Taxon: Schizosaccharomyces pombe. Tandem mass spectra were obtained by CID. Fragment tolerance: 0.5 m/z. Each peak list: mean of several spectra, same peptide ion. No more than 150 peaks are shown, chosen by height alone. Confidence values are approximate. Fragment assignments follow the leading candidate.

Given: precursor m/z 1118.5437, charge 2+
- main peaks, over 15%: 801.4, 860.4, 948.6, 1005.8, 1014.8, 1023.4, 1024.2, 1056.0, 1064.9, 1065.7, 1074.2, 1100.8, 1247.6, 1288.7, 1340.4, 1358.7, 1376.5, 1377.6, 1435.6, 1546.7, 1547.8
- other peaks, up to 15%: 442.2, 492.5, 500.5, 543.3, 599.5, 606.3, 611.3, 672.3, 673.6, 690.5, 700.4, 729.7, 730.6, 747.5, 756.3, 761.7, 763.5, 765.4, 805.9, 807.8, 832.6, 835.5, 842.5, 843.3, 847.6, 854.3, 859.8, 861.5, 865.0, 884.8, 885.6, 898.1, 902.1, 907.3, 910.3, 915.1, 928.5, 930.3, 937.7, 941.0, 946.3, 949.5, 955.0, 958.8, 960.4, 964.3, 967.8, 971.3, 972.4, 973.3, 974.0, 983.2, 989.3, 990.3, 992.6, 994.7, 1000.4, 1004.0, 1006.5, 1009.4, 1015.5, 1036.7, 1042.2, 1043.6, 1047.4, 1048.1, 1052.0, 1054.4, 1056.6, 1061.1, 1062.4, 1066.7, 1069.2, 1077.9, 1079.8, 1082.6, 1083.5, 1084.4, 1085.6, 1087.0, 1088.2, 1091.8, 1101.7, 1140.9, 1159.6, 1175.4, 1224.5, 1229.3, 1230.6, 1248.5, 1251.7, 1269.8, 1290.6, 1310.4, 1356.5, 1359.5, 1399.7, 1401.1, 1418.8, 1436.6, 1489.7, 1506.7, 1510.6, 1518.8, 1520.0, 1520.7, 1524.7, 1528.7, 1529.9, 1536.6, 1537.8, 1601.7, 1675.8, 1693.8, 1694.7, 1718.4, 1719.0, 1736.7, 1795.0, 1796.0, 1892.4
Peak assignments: y(7)+ at 700.4, y(8)+ at 801.4, y(9)+ at 948.6, y(12)+ at 1247.6, y(13)+ at 1376.5, y(14)+ at 1489.7, y(15)+ at 1546.7, y(16)+ at 1693.8, b(4)+ at 442.2, b(5)+ at 543.3, b(7)+ at 747.5, b(8)+ at 860.4, b(11)+ at 1175.4, b(12)+ at 1288.7, b(13)+ at 1435.6, b(16)+ at 1736.7, b(19)++ at 1023.4, b(20)++ at 1074.2, y(10)-H2O+ at 1043.6, y(13)-H2O+ at 1358.7, y(15)-H2O+ at 1528.7, y(16)-H2O+ at 1675.8, b(6)-H2O+ at 672.3, b(8)-H2O+ at 842.5, b(8)-NH3+ at 843.3, b(9)-NH3+ at 972.4, b(14)-H2O+ at 1518.8, b(8)+ isotope at 861.5, y(9)+ isotope at 949.5, y(12)+ isotope at 1248.5, y(13)-H2O+ isotope at 1359.5, y(13)+ isotope at 1377.6, b(13)+ isotope at 1436.6, y(15)+ isotope at 1547.8, y(16)+ isotope at 1694.7
Suggested sequence: VINDTFGIEEGLM[Oxidation]TTVHATTA - secure
Molecular formula: C96H154N24O35S; Calculated monoisotopic mass: 2235.0729 Da; Share of listed intensity explained: 33%; Cleavages seen: 13 of 20; Order not shown by the fragments: V1-D4, E10-G11, T15-V16, H17-T19